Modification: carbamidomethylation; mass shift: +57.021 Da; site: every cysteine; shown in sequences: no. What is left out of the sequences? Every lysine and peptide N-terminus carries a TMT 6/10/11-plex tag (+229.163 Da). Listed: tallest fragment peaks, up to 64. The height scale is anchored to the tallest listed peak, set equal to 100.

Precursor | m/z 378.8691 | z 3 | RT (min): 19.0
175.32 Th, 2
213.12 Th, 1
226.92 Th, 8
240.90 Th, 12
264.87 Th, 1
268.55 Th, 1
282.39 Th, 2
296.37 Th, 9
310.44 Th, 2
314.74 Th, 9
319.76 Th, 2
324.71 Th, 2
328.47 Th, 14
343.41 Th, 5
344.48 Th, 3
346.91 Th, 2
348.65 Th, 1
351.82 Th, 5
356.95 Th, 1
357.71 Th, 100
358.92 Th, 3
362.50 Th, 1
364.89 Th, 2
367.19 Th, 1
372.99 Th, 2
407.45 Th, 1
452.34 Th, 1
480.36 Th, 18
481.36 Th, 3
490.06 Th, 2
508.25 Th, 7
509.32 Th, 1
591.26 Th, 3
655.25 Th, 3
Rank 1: LHM(+15.99)EGFR, almost certain
PTMs: oxidation on M3
Chemical formula: C47[13C]4H80N13[15N]O13S
Error: +0.0 ppm
Explained intensity: 28%
Bonds covered: 4 of 6
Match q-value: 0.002
Source protein: Protein lin-28 homolog A (LIN28A, Q9H9Z2)
Residues: 79-85
Residues whose order the peaks leave open: E4-F6
Peak labels:
480.36 → b2
328.47 → y5 2+
240.90 → b2 2+
508.25 → y4
343.41 → b1
655.25 → y5
481.36 → b2 13C
175.32 → y1
509.32 → y4 13C

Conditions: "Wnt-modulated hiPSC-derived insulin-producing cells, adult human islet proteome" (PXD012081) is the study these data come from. The sample was sourced from Homo sapiens. Enzyme used for proteolysis: trypsin. Acquisition: CID on Orbitrap Fusion. Fragment tolerance: 0.5 m/z.